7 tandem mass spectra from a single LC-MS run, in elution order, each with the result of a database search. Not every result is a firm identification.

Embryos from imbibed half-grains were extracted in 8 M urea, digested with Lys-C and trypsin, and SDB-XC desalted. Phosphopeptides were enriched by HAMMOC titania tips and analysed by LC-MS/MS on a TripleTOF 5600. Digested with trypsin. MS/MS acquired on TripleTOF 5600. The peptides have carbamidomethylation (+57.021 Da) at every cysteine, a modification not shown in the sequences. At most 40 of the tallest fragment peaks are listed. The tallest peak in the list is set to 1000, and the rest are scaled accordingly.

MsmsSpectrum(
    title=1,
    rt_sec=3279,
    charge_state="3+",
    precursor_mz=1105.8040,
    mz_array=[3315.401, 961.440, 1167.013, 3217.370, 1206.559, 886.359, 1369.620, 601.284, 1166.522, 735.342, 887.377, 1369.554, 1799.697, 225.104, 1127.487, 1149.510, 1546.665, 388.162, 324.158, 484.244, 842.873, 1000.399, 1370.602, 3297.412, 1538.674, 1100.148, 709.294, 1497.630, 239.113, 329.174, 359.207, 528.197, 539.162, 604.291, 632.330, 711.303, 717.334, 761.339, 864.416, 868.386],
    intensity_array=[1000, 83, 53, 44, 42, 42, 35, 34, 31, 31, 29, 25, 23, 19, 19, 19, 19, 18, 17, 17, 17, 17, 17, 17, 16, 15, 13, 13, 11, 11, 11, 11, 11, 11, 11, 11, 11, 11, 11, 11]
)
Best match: SHYGGVSES[Phospho]PPSNSIGYFYGSTPENHSSYK, probability 65% / SHYGGVS[Phospho]ESPPSNSIGYFYGSTPENHSSYK, probability 20% / other, probability 15%
Annotated peaks, taking the likeliest candidate:
y4 484.24
y6 735.34
y8 961.44
y10 1149.51
y11 1206.56
y12 1369.62
y21++ 1166.52
b3 388.16
b6 601.28
b17 1799.70
y6-H2O 717.33
b9-H3PO4 886.36
b16-H3PO4 1538.67
parent-NH3+++ 1100.15
parent 3315.40

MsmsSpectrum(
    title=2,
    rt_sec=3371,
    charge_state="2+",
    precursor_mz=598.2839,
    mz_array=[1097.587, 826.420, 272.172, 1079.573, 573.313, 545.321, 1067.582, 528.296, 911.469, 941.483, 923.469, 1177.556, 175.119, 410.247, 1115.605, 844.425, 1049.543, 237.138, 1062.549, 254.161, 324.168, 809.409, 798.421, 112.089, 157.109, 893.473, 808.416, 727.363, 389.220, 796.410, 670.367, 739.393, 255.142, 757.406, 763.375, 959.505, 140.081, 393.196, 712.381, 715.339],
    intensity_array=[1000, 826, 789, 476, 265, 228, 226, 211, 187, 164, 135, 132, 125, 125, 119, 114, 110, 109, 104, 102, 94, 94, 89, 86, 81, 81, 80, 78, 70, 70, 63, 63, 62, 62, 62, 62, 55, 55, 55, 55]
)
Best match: RPVGYPSS[Phospho]PR, probability 98%
Error: -1.2 ppm; Residues whose order the peaks leave open: R1-P2, V3-G4, S7-S8
Annotated peaks:
y1 175.12
y2 272.17
b2 254.16
b4 410.25
b5 573.31
b6 670.37
y1-H2O 157.11
y2-NH3 255.14
y8-H3PO4 844.43
y9-H3PO4 941.48
b2-NH3 237.14
b7-H2O 739.39
b8-H3PO4 826.42
b9-H3PO4 923.47
a5 545.32

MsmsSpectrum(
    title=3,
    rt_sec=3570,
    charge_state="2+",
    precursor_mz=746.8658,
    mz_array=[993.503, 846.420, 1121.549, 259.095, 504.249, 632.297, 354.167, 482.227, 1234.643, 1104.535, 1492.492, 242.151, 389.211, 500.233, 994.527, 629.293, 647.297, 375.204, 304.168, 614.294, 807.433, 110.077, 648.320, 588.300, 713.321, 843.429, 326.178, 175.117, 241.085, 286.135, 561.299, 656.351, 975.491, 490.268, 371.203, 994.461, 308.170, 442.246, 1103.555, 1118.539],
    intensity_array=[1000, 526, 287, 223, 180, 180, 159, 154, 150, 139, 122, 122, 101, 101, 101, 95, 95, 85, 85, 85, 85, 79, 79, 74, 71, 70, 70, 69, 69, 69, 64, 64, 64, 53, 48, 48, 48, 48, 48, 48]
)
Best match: EELQFTLQEAER, probability 99%
Error: -2.3 ppm; Residues whose order the peaks leave open: T6-L7, A10-E11
Annotated peaks:
y1 175.12
y3 375.20
y4 504.25
y5 632.30
y7 846.42
y8 993.50
y9 1121.55
y10 1234.64
b2 259.10
b4 500.23
b5 647.30
b9 1118.54
y5-H2O 614.29
y8-H2O 975.49
y9-H2O 1103.56
y9-NH3 1104.54
b2-H2O 241.09
b3-H2O 354.17
b4-H2O 482.23
b5-H2O 629.29
b7-H2O 843.43
int LQ 242.15
int LQFT 490.27

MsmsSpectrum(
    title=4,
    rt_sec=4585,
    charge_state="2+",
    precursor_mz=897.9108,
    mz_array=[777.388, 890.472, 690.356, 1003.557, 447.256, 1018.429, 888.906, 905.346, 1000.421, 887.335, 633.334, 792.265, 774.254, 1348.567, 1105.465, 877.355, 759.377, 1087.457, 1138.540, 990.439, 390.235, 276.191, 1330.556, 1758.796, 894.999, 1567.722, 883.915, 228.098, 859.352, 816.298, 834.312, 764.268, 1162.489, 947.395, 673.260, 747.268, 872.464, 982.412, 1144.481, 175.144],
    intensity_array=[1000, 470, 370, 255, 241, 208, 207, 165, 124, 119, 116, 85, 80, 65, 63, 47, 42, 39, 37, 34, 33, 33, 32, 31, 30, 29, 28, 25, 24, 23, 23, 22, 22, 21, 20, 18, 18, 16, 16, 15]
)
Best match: VVFTADGTVM[Oxidation]AACDHGK, probability 90%
Error: -0.3 ppm; Residues whose order the peaks leave open: V1-T4, A5-D6, T8-V9, M10-K17
Annotated peaks:
y8 905.35
y10 1105.47
y11 1162.49
y13 1348.57
b4 447.26
b6 633.33
b7 690.36
b9 890.47
y8-H2O 887.34
y10-H2O 1087.46
y11-H2O 1144.48
y13-H2O 1330.56
b9-H2O 872.46
parent-H2O++ 888.91

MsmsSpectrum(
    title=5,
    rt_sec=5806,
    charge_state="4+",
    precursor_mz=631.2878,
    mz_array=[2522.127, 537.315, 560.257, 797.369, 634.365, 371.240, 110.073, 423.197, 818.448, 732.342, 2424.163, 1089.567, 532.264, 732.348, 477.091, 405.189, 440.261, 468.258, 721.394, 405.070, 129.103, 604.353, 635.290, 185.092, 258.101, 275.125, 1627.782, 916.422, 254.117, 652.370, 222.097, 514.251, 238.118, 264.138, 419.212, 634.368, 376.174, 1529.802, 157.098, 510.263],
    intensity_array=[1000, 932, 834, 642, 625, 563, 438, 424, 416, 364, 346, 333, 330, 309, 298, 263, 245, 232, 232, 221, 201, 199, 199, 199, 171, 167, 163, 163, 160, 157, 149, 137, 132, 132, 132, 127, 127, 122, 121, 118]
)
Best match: [Acetyl]-AATHHPAS[Phospho]PTGGKPSSPSPPS[Phospho]PVR, probability 90%
Error: +2.7 ppm; Residues whose order the peaks leave open: A1-A2, T3-H4, P6-S8, P9-S16, P17-S18, P20-S21, P22-R24
Annotated peaks:
y3 371.24
y5 635.29
y6 732.34
y8 916.42
y16 1627.78
b2 185.09
b4 423.20
b5 560.26
y4-H3PO4 440.26
y5-H3PO4 537.32
y6-H3PO4 634.37
y7-H3PO4 721.39
y8-H3PO4 818.45
y11-H3PO4 1089.57
y16-H3PO4 1529.80
b4-H2O 405.19
b8-H3PO4 797.37
a2 157.10
a5 532.26
parent 2522.13
int HH 275.13
int THH 376.17
immonium H 110.07

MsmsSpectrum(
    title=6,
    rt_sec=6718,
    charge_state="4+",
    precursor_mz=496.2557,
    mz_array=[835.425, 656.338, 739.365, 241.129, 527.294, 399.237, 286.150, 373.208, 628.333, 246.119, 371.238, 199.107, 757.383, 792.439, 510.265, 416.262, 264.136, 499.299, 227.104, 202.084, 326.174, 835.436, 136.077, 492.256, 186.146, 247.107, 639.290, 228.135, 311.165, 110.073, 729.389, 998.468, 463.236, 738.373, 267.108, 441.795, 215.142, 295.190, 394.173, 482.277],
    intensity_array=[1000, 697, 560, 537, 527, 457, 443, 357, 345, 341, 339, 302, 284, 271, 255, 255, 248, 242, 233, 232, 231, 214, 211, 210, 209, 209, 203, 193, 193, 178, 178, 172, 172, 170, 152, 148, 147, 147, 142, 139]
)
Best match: RELQETVQYPVEHPEK, probability 99%
Error: +1.6 ppm; Residues whose order the peaks leave open: R1-E2, V7-Y9, V11-E12, P14-K16
Annotated peaks:
y3 373.21
y4 510.27
y6 738.37
y7 835.44
b2 286.15
b3 399.24
b4 527.29
b5 656.34
b6 757.38
y4-H2O 492.26
b6-H2O 739.37
a3 371.24
a4 499.30
a6 729.39
int PE-CO 199.11
int PE 227.10
int VQ 228.14
int EH 267.11
immonium H 110.07
immonium Y 136.08

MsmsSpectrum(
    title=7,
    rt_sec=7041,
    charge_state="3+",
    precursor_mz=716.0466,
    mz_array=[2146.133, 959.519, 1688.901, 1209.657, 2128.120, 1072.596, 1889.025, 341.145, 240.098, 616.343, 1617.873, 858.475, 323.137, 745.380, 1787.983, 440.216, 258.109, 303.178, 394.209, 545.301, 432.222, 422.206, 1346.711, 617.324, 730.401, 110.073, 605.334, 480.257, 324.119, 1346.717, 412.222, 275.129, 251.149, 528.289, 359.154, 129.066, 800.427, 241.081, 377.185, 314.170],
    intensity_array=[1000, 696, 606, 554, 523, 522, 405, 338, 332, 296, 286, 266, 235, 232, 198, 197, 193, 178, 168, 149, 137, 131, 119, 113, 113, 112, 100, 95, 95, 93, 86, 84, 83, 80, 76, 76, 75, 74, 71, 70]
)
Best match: EQTVAGTLHHLTLEALEAGR, probability 99%
Error: +0.1 ppm; Residues whose order the peaks leave open: E1-Q2, G6-T7, A18-R20
Annotated peaks:
y3 303.18
y4 432.22
y5 545.30
y6 616.34
y7 745.38
y8 858.48
y9 959.52
y9++ 480.26
y10 1072.60
y11 1209.66
y11++ 605.33
y12 1346.72
y13++ 730.40
y15 1617.87
y16 1688.90
y17 1787.98
y18 1889.03
b2 258.11
b3 359.15
b8 800.43
y10-NH3++ 528.29
b2-H2O 240.10
b2-NH3 241.08
b3-H2O 341.15
b4-H2O 440.22
parent 2146.13
int AG 129.07
int LH 251.15
int LEA 314.17
immonium H 110.07